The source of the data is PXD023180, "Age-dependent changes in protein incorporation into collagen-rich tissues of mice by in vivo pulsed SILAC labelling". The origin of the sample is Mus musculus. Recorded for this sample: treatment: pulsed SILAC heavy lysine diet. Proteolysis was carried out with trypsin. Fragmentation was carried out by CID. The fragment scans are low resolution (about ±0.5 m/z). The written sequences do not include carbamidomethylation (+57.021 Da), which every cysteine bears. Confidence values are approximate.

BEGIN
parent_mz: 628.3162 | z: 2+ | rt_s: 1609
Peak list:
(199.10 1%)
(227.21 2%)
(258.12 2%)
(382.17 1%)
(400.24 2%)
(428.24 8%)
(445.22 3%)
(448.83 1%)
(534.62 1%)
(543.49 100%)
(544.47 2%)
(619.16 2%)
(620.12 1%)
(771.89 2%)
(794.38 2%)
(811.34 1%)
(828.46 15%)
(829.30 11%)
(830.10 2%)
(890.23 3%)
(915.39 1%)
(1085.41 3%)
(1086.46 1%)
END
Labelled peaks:
828.46: y6
428.24: b5
1085.41: b10-H2O
543.49: b10-H2O++
619.16: precursor-H2O++
1086.46: b10-H2O isotope
Likeliest peptide: EGPGSFFIHMK(+6), probability 0.45
Observed mass: 1254.618 Da